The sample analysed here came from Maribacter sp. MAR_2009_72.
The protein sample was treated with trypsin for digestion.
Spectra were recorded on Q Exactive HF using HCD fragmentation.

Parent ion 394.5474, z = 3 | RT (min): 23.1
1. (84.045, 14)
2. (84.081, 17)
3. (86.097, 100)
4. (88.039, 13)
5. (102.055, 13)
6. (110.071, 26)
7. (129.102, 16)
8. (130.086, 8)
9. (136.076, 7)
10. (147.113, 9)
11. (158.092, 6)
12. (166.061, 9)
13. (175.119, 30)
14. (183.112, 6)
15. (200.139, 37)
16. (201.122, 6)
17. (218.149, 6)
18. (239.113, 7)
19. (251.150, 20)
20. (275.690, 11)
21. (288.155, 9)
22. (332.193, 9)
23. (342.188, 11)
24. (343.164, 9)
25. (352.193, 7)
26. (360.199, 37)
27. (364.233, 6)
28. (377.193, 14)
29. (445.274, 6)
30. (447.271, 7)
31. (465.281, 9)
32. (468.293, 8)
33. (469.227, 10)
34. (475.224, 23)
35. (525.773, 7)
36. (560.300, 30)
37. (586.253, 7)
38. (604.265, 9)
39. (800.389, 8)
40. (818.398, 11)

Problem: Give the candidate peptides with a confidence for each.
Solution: IIHTLEDGQR
Conf.: 99%

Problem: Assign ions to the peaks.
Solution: 86.097 immonium L/I, 360.199 y3, 175.119 y1, 110.071 immonium H, 475.224 y4, 251.150 IH internal, 84.045 immonium E-H2O, 88.039 immonium D, 102.055 immonium E, 342.188 y3-H2O, 818.398 y7, 469.227 y8-H2O++, 604.265 y5, 465.281 b4, 800.389 y7-H2O, 525.773 y9-H2O++, 239.113 HT internal, 586.253 y5-H2O, 447.271 b4-H2O, 364.233 b3, 158.092 y1-NH3

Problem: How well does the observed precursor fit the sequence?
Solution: Taking 394.5473 as the calculated m/z, the error equals +0.3 ppm.

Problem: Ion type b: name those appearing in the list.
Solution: b3 and b4.

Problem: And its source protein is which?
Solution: Cell division protein FtsZ (ftsZ, A0ABY0U3A0, Maribacter dokdonensis), residues 341 to 350.

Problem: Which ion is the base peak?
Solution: Ion immonium L/I is the peak at m/z 86.097: the immonium ion of leucine or isoleucine.